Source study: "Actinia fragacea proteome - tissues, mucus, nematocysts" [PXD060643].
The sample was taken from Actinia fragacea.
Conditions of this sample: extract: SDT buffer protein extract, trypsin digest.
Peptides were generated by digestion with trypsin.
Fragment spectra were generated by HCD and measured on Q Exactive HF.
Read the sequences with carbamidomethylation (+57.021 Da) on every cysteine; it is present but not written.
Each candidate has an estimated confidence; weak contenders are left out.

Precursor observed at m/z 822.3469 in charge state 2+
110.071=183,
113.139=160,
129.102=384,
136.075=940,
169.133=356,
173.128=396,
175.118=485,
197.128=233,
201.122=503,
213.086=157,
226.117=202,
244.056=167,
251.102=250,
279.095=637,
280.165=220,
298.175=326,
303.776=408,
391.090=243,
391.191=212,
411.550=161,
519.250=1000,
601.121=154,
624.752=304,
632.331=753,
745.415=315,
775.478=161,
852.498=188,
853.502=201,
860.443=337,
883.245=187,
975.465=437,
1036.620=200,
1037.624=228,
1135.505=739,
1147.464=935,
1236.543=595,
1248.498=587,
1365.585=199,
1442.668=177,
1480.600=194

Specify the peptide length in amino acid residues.
The peptide is 14 residues long.

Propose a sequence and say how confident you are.
#1 YDETCDDILGATDR (prob. 0.99)

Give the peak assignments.
175.118 -> y1+ | 391.191 -> y3+ | 519.250 -> y5+ | 632.331 -> y6+ | 745.415 -> y7+ | 860.443 -> y8+ | 975.465 -> y9+ | 1135.505 -> y10+ | 1236.543 -> y11+ | 1365.585 -> y12+ | 1480.600 -> y13+ | 279.095 -> b2+ | 251.102 -> a2+ | 391.090 -> internal CDD | 136.075 -> Imm-Y